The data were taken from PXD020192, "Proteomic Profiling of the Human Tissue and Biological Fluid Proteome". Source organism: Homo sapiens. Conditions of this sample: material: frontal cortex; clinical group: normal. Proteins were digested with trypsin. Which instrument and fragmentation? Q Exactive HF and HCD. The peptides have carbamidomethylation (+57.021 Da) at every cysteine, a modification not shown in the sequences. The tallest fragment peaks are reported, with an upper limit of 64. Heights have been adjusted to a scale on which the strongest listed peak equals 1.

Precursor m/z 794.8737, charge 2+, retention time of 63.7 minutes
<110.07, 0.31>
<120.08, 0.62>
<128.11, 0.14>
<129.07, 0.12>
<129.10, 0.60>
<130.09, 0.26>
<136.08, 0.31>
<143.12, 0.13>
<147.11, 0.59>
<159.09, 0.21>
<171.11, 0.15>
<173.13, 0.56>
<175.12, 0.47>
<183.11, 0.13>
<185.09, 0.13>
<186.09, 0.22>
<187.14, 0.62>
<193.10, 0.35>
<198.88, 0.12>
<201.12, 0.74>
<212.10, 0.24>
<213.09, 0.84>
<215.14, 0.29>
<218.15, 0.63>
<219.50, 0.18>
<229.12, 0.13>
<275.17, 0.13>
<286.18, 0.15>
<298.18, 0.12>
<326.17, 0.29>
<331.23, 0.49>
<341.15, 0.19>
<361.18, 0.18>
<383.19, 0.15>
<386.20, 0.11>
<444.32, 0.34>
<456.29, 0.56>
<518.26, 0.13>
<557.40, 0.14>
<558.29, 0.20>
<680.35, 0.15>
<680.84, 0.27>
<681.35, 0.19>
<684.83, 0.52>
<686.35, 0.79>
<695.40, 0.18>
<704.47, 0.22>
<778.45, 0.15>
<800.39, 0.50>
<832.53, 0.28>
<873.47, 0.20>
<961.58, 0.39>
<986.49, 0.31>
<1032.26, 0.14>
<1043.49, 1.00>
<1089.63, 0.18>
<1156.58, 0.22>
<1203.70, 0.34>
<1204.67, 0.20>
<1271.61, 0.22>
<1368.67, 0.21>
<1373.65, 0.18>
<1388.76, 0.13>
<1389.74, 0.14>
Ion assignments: 175.12 y1 +R | 361.18 y3 +GE | 686.35 y6 +PVE | 800.39 y7 +N | 986.49 y8 +W | 1043.49 y9 +G | 1156.58 y10 +I | 1271.61 y11 +D | 1368.67 y12 +P | 684.83 y12++ | 193.10 a2 | 326.17 internal PDI | 383.19 internal PDIG | 136.08 imm. Y | 159.09 imm. W
Best match: GYPDIGWNPVEGER - secure
Formula: C71H101N19O23
Precursor mass error: +0.7 ppm
Bond coverage: 9 of 13
Source protein: Ryanodine receptor 2 (RYR2, Q92736)
Location: 2284-2297
Residues the ladder does not order: G1-Y2, P9-E11, G12-E13
Likely also present: VTGQNQEQFLLLAK [z=2] - 147.11 y1 | 201.12 b2 | 218.15 y2 | 331.23 y3 | 386.20 b4 | 444.32 y4 | 557.40 y5 | 704.47 y6 | 832.53 y7 | 961.58 y8 | 1089.63 y9 | 1388.76 y12